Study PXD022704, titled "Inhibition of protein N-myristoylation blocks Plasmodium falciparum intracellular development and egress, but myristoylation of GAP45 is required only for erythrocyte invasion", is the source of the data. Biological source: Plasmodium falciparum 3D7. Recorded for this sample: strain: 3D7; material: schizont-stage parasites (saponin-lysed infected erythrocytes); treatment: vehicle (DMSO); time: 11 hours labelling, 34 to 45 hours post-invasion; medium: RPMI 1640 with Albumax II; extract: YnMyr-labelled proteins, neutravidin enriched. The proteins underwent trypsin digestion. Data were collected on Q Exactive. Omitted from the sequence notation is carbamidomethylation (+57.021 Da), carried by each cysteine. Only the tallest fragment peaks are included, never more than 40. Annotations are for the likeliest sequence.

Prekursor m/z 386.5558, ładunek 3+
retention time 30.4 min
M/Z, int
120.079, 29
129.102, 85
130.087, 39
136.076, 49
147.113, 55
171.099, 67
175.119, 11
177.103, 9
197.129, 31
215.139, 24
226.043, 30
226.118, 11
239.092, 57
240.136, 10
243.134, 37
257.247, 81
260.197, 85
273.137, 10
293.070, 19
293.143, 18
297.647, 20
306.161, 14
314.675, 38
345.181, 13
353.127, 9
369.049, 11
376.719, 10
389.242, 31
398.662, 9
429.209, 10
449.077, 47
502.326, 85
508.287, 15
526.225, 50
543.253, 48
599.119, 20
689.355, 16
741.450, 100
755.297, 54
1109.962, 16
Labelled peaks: 129.102: y1-H2O, 130.087: y1-NH3, 147.113: y1, 260.197: y2, 389.242: y3, 429.209: b4, 502.326: y4, 526.225: b5-NH3, 543.253: b5
Best candidate: GNKENILEIK
Est. probability: 99%
Calculated mass: 1156.6452 Da
Explained intensity: 35%
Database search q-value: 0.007
Protein's organism: Plasmodium falciparum
Measured neutral mass: 1156.646 Da
Order not shown by the fragments: G1-E4